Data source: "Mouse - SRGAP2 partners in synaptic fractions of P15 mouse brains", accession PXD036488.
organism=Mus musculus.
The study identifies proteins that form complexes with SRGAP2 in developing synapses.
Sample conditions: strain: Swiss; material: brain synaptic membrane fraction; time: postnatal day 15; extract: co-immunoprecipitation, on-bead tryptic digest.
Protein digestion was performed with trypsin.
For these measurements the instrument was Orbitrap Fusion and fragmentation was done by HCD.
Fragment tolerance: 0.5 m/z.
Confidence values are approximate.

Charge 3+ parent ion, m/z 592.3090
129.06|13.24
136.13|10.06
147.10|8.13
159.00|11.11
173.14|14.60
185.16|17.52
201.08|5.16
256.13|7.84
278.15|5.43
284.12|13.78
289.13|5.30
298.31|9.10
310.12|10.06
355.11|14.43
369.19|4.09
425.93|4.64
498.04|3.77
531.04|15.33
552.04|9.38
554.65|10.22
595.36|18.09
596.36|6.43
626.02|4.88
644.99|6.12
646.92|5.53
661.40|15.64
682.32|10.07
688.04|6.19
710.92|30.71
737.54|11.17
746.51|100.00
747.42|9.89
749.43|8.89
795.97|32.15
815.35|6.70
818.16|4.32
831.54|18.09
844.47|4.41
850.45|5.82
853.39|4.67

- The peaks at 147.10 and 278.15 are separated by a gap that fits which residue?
  Peak-to-peak difference 131.05; matches methionine (M), residue mass 131.04.

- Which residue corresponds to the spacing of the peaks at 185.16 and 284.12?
  Gap 98.96: valine (V), residue mass 99.07.

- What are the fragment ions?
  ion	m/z
y1-H2O	129.06
y1	147.10
b2	185.16
a3	256.13
y2	278.15
b3	284.12
b4	355.11
y6(2+)	369.19
y14(3+)	531.04
y10(2+)	626.02
y11(2+)	661.40
y12(2+)	710.92
y6 or y13-H2O(2+)	737.54
y13(2+)	746.51
b14(2+)	749.43
y14(2+)	795.97
y15(2+)	831.54

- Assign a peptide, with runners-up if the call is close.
  (+42.01)-AAVAVAVREESRSEMK (confident)

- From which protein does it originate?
  Translation initiation factor eIF2B subunit delta (Eif2b4, Q61749), residues 2 to 17.

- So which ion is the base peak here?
  The peak at m/z 746.51 is assigned to y13(2+), which represents the last 13 residues (AVAVREESRSEMK), charge 2+.

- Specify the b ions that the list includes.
  b2, b3, b4 and b14.

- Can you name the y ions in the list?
  y1, y2, y6, y10, y11, y12, y13, y14 and y15.